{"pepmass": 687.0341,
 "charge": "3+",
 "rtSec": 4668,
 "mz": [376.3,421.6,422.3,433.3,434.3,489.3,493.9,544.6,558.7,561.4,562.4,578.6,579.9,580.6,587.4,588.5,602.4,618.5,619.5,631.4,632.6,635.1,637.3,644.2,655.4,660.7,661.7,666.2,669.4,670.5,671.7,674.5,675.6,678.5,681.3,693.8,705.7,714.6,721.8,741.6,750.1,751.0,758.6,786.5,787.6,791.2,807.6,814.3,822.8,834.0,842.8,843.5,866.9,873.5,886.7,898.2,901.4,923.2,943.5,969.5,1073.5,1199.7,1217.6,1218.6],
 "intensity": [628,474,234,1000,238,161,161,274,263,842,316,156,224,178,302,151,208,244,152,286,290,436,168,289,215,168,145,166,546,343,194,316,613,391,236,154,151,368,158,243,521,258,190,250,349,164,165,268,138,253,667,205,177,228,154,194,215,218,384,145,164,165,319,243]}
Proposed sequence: TLLTGDGGGEATGSPLAQGK(+229.16)
Assignment confidence: almost certain, 99%
Next best: none
Mass error: +0.4 ppm; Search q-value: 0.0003; From protein: Myosin phosphatase Rho-interacting protein (MPRIP, Q6WCQ1); Organism: Homo sapiens; Neutral mass: 2058.080 Da; Order not shown by the fragments: T1-L2, T4-G5, D6-E10, A11-T12, G13-S14, P15-L16
Annotation:
* 376.3 = y(1)
* 433.3 = y(2)
* 561.4 = y(3)
* 493.9 = y(8) 2+
* 579.9 = y(10) 2+
* 787.6 = y(15) 2+
* 866.9 = y(17) 2+
* 923.2 = y(18) 2+
* 901.4 = b(10)
* 1073.5 = b(12)
* 1217.6 = b(14)
* 714.6 = b(16) 2+
* 750.1 = b(17) 2+
* 969.5 = y(8)-NH3
* 681.3 = precursor-H2O 3+
* 434.3 = y(2) 13C
* 562.4 = y(3) 13C
* 1218.6 = b(14) 13C

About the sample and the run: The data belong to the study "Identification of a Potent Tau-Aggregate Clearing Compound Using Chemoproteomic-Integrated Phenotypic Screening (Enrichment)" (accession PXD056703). This sample is of Homo sapiens origin. Chemoproteomic target identification for a tau-aggregate clearing compound: SH-SY5Y cells were treated with photoaffinity/alkyne probe compounds with or without excess competitor compound, and probe-labelled proteins were enriched and quantified by TMT multiplexing. The study aims to find the protein targets (e.g. ER thioredoxin-domain proteins) that mediate tau aggregate clearance. For digestion, trypsin was used. Spectra were acquired by CID fragmentation; the instrument was Orbitrap Fusion Lumos. Fragment m/z values are accurate only to about 0.5.